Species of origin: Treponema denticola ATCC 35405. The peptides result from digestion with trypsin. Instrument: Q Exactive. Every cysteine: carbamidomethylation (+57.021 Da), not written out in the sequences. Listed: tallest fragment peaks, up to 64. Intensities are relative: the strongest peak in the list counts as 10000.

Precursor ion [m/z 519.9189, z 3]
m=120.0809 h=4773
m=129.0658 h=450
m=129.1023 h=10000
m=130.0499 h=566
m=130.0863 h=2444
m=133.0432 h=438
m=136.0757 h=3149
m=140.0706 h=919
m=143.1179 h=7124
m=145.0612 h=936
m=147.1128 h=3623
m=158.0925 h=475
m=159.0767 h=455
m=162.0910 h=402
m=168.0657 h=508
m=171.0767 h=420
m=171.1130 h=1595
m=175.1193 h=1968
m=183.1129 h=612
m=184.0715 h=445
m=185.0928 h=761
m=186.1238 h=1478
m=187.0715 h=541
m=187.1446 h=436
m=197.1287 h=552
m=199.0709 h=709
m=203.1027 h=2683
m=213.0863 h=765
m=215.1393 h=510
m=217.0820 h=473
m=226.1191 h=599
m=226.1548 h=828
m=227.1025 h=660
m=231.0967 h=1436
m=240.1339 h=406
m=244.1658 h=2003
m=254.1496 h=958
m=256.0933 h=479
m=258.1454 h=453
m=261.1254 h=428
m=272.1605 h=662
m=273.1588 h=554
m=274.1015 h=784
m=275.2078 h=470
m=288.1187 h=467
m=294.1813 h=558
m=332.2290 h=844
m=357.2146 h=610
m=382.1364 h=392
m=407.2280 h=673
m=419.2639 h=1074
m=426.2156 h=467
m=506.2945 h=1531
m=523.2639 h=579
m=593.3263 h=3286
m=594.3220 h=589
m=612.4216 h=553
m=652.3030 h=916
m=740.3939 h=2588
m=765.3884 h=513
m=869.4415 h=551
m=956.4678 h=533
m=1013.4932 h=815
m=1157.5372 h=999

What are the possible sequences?
GLTEGSGSEFSSSGKK, secure

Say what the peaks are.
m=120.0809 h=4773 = immonium F
m=129.0658 h=450 = n/a
m=129.1023 h=10000 = y1-H2O
m=130.0499 h=566 = n/a
m=130.0863 h=2444 = y1-NH3
m=133.0432 h=438 = n/a
m=136.0757 h=3149 = n/a
m=140.0706 h=919 = n/a
m=143.1179 h=7124 = a2
m=145.0612 h=936 = n/a
m=147.1128 h=3623 = y1
m=158.0925 h=475 = n/a
m=159.0767 h=455 = int(EG-CO)
m=162.0910 h=402 = n/a
m=168.0657 h=508 = n/a
m=171.0767 h=420 = n/a
m=171.1130 h=1595 = b2
m=175.1193 h=1968 = n/a
m=183.1129 h=612 = n/a
m=184.0715 h=445 = n/a
m=185.0928 h=761 = n/a
m=186.1238 h=1478 = int(GK)
m=187.0715 h=541 = int(EG)
m=187.1446 h=436 = int(LT-CO)
m=197.1287 h=552 = int(LT-H2O)
m=199.0709 h=709 = int(SE-H2O)
m=203.1027 h=2683 = int(TE-CO)
m=213.0863 h=765 = int(TE-H2O)
m=215.1393 h=510 = int(LT)
m=217.0820 h=473 = int(SE)
m=226.1191 h=599 = n/a
m=226.1548 h=828 = n/a
m=227.1025 h=660 = n/a
m=231.0967 h=1436 = int(TE)
m=240.1339 h=406 = n/a
m=244.1658 h=2003 = a3
m=254.1496 h=958 = b3-H2O
m=256.0933 h=479 = n/a
m=258.1454 h=453 = n/a
m=261.1254 h=428 = n/a
m=272.1605 h=662 = b3
m=273.1588 h=554 = n/a
m=274.1015 h=784 = n/a
m=275.2078 h=470 = y2
m=288.1187 h=467 = int(TEG)
m=294.1813 h=558 = n/a
m=332.2290 h=844 = y3
m=357.2146 h=610 = n/a
m=382.1364 h=392 = n/a
m=407.2280 h=673 = n/a
m=419.2639 h=1074 = y4
m=426.2156 h=467 = y8-H2O^2
m=506.2945 h=1531 = y5
m=523.2639 h=579 = n/a
m=593.3263 h=3286 = y6
m=594.3220 h=589 = n/a
m=612.4216 h=553 = n/a
m=652.3030 h=916 = n/a
m=740.3939 h=2588 = y7
m=765.3884 h=513 = n/a
m=869.4415 h=551 = y8
m=956.4678 h=533 = y9
m=1013.4932 h=815 = y10
m=1157.5372 h=999 = y12
Another precursor seems to contribute: SGEIEAYNR, 2+, precursor 519.75. Ions: 145.0612 (b2) | 175.1193 (y1) | 274.1015 (b3) | 523.2639 (y4) | 652.3030 (y5) | 765.3884 (y6)